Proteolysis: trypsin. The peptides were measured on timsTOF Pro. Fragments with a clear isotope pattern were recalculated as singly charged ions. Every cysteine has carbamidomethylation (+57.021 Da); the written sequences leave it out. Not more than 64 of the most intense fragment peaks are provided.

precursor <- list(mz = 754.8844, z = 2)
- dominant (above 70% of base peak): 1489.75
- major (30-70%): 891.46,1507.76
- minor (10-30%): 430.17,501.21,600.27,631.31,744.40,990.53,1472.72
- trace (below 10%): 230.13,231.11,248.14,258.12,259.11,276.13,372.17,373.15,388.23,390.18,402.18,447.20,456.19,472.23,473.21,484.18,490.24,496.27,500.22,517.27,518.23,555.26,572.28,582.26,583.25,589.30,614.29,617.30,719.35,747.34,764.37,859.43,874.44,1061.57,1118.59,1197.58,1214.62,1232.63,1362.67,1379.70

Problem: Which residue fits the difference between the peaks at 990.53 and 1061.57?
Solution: The gap is 71.04, which matches alanine (A), residue mass 71.04.

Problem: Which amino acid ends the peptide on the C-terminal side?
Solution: Arginine, symbol R.

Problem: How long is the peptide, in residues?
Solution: Residue count: 13.

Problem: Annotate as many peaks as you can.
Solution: 388.23 is y3 +NVR | 517.27 is y4 +E | 631.31 is y5 +N | 744.40 is y6 +I | 891.46 is y7 +F | 990.53 is y8 +V | 1061.57 is y9 +A | 1118.59 is y10 +G | 1232.63 is y11 +N | 1379.70 is y12 +F | 614.29 is y5-NH3 | 874.44 is y7-NH3 | 1214.62 is y11-H2O | 1362.67 is y12-NH3 | 259.11 is b2-H2O | 373.15 is b3-H2O | 430.17 is b4-H2O | 501.21 is b5-H2O | 600.27 is b6-H2O | 747.34 is b7-H2O | 390.18 is internal-FNGA

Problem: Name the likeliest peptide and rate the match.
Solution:
1. EFNGAVFINENVR: 90%

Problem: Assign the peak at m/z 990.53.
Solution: mz=990.53; ion=y8; description=the last 8 residues (VFINENVR), charge 1+

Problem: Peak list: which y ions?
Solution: y3, y4, y5, y6, y7, y8, y9, y10, y11 and y12.